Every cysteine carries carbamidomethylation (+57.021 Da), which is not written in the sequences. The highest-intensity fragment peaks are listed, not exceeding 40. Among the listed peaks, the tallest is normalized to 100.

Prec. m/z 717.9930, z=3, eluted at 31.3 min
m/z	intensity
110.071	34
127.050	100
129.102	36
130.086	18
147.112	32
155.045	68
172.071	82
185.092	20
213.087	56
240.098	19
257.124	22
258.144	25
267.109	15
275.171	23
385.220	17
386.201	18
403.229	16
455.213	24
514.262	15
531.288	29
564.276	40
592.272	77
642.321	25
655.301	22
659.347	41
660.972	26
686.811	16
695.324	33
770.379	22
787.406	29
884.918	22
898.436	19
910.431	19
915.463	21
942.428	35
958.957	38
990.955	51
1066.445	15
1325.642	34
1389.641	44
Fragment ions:
  172.071 b2+
  592.272 internal PDIEH
  155.045 b2-NH3+
  213.087 internal PD
  990.955 y16++
  1389.641 y11+
  659.347 y5+
  958.957 y16-CH4SO++
  129.102 y1-H2O+
  942.428 y15++
  110.071 Imm-H
  1325.642 y11-CH4SO+
  695.324 y11++
  147.112 y1+
  787.406 y6+
  531.288 y4+
  660.972 y16+++
  642.321 y5-NH3+
  258.144 y2-NH3+
  455.213 internal PDIE
  275.171 y2+
  257.124 internal QQ
  770.379 y6-NH3+
  884.918 y14++
  915.463 y7+
  185.092 internal PD-CO
  898.436 y7-NH3+
  910.431 y15-CH4SO++
  386.201 y3-NH3+
  130.086 y1-NH3+
  385.220 y3-H2O+
  686.811 y11-NH3++
  403.229 y3+
  267.109 internal EH
  514.262 y4-NH3+
Proposed peptides:
1. GNPDIEHPETM[Oxidation]QQQQQQK - 0.95
Elemental formula: C87H138N28O34S
Intensity explained: 85%
Bonds covered: 11 of 17
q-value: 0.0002
Precursor neutral mass: 2150.957 Da
Cleavage: one end was not made by the enzyme
Order taken from the database: G1-N2, I5-H7, P8-M11

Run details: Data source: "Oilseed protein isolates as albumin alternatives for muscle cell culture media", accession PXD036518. Recorded for this sample: organism: Glycine max; material: soybean protein isolate; extract: alkaline extraction, acid precipitation, soluble at pH 7.2, ultrafiltration 3 kDa. Proteins were digested with trypsin. Data were collected with HCD fragmentation on Orbitrap Exploris 480.